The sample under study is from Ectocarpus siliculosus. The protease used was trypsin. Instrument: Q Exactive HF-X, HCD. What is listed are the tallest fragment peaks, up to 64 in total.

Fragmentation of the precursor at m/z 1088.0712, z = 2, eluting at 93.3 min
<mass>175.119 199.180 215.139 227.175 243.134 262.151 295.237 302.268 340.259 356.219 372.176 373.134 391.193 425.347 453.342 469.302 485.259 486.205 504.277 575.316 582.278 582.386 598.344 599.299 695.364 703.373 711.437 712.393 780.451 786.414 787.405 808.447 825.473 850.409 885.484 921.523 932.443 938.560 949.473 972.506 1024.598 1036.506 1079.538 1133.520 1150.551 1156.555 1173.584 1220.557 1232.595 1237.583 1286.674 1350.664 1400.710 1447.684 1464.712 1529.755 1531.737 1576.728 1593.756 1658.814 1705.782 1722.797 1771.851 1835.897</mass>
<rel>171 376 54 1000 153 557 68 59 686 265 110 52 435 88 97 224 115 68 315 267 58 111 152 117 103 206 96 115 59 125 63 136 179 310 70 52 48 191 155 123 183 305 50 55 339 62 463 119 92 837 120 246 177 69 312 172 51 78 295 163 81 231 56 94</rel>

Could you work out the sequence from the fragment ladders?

Precursor (2+) at m/z 1088.0712: neutral mass 2174.128 Da.

With water plus a proton (19.018) as the starting point, the y ladder from the C-terminus reads:
y1 175.119: +156.101 = R
y2 262.151: +87.032 = S
y3 391.193: +129.042 = E
y4 504.277: +113.084 = L/I
y5 575.316: +71.039 = A
y6 703.373: +128.057 = Q
y7 850.409: +147.036 = M(+15.99)
y8 949.473: +99.064 = V
y9 1036.506: +87.033 = S
y10 1150.551: +114.045 = N
y11 1237.583: +87.032 = S
y12 1350.664: +113.081 = L/I
y13 1464.712: +114.048 = N
y14 1593.756: +129.044 = E
y15 1722.797: +129.041 = E
MH+ exceeds the last y ion by 452.34, corresponding to a gap, not read here

b series read N-terminus first; origin at a proton (1.007):
b2 227.175: +226.168 = a gap consistent with L/I + L/I
b3 340.259: +113.084 = L/I
b4 453.342: +113.083 = L/I
b5 582.386: +129.044 = E
b7 825.473: +243.087 = possibly D + Q, or E + N, or G + W (order not shown)
b8 938.560: +113.087 = L/I

From these steps alone: [226.168]LLEENLSNSVM(+15.99)QALESR. I and L are not distinguished.

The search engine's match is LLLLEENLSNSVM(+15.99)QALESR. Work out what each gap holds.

226.168 = LL (calculated 226.168)
Peptide mass: 2174.125 Da (calculated).

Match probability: 0.99
Annotation:
175.119 y1
199.180 a2
215.139 LE-28 internal
227.175 b2
243.134 LE internal
262.151 y2
340.259 b3
356.219 LLE internal
372.176 LEE internal
373.134 EEN internal
391.193 y3
425.347 a4
453.342 b4
469.302 LLLE internal
485.259 LLEE internal
504.277 y4
575.316 y5
582.386 b5
703.373 y6
786.414 y7-64
808.447 b7-17
825.473 b7
850.409 y7
885.484 y8-64
921.523 b8-17
932.443 y8-17
938.560 b8
949.473 y8
972.506 y9-64
1036.506 y9
1133.520 y10-17
1150.551 y10
1173.584 y11-64
1220.557 y11-17
1237.583 y11
1286.674 y12-64
1350.664 y12
1400.710 y13-64
1447.684 y13-17
1464.712 y13
1529.755 y14-64
1576.728 y14-17
1593.756 y14
1705.782 y15-17
1722.797 y15